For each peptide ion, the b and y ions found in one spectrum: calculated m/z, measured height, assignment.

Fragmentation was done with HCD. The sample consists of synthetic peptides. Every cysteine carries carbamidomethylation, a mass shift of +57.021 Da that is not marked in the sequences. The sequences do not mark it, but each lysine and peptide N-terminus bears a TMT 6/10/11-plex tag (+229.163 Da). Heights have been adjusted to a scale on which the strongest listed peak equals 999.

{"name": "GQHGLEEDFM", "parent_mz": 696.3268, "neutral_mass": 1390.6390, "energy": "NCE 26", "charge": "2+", "data": {"150.058": [10, "y1+"], "297.127": [60, "y2+"], "361.711": [40, "b5++"], "415.250": [30, "b2+"], "426.232": [140, "b6++"], "490.754": [160, "b7++"], "541.196": [10, "y4+"], "548.267": [999, "b8++"], "552.309": [90, "b3+"], "609.331": [30, "b4+"], "621.801": [330, "b9++"], "670.239": [10, "y5+"], "722.415": [70, "b5+"], "851.457": [40, "b6+"], "980.500": [20, "b7+"], "1095.527": [30, "b8+"]}}

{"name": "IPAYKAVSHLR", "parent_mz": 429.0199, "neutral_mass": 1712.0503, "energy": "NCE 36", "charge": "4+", "data": {"175.119": [280, "y1+"], "213.135": [120, "y3++"], "256.651": [80, "y4++"], "288.203": [170, "y2+"], "306.185": [10, "y5++"], "341.703": [10, "y6++"], "343.254": [999, "b1+"], "425.262": [160, "y3+"], "440.307": [60, "b2+"], "511.344": [939, "b3+"], "512.294": [669, "y4+"], "516.336": [869, "b5++"], "520.332": [310, "y7++"], "551.855": [340, "b6++"], "601.389": [40, "b7++"], "601.864": [140, "y8++"], "611.362": [200, "y5+"], "637.383": [50, "y9++"], "644.905": [20, "b8++"], "674.407": [40, "b4+"], "682.399": [210, "y6+"], "685.909": [20, "y10++"]}}

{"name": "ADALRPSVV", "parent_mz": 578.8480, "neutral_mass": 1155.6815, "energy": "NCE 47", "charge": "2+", "data": {"118.086": [40, "y1+"], "217.155": [120, "y2+"], "301.207": [190, "b1+"], "378.732": [150, "b5++"], "401.239": [180, "y4+"], "416.234": [989, "b2+"], "427.258": [40, "b6++"], "470.774": [40, "b7++"], "487.271": [999, "b3+"], "520.309": [20, "b8++"], "557.341": [50, "y5+"], "600.355": [340, "b4+"], "670.425": [30, "y6+"], "741.462": [280, "y7+"], "756.457": [10, "b5+"], "856.489": [50, "y8+"]}}

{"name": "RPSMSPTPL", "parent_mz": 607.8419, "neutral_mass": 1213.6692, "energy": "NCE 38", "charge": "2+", "data": {"229.155": [999, "y2+"], "330.202": [10, "y3+"], "351.202": [20, "b4++"], "386.271": [90, "b1+"], "394.718": [100, "b5++"], "427.255": [10, "y4+"], "443.244": [70, "b6++"], "493.768": [190, "b7++"], "542.295": [20, "b8++"], "701.397": [20, "b4+"], "788.429": [60, "b5+"], "986.529": [110, "b7+"]}}

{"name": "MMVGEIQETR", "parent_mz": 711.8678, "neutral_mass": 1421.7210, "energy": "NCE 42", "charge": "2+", "data": {"175.119": [749, "y1+"], "276.167": [999, "y2+"], "361.211": [859, "b1+"], "405.209": [70, "y3+"], "466.246": [20, "y8++"], "492.251": [629, "b2+"], "533.268": [100, "y4+"], "591.320": [290, "b3+"], "646.352": [260, "y5+"], "648.341": [350, "b4+"], "775.394": [20, "y6+"], "777.384": [779, "b5+"], "832.416": [130, "y7+"], "890.468": [140, "b6+"], "931.484": [100, "y8+"], "1018.526": [50, "b7+"], "1062.525": [120, "y9+"], "1147.569": [20, "b8+"]}}

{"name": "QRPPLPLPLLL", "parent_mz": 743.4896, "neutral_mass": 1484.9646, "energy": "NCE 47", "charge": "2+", "data": {"132.102": [40, "y1+"], "245.186": [230, "y2+"], "358.229": [330, "b1+"], "411.263": [579, "b5++"], "459.790": [999, "b6++"], "514.330": [500, "b2+"], "516.332": [450, "b7++"], "564.858": [370, "b8++"], "611.383": [20, "b3+"], "621.400": [90, "b9++"], "708.435": [40, "b4+"], "821.519": [340, "b5+"], "875.596": [20, "y8+"], "918.572": [80, "b6+"], "1031.656": [180, "b7+"], "1128.750": [20, "y10+"]}}

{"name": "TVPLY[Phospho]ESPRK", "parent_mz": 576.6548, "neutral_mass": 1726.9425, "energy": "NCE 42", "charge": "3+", "data": {"266.692": [20, "y2++"], "315.218": [310, "y3++"], "331.218": [639, "b1+"], "358.734": [370, "y4++"], "376.276": [609, "y1+"], "423.256": [70, "y5++"], "430.286": [999, "b2+"], "527.339": [30, "b3+"], "544.771": [50, "y6++"], "629.430": [40, "y3+"], "649.839": [899, "y8++"], "676.844": [50, "b9++"], "716.462": [50, "y4+"], "845.504": [20, "y5+"], "883.453": [40, "b5+"], "1012.495": [40, "b6+"], "1088.534": [20, "y6+"], "1298.671": [80, "y8+"]}}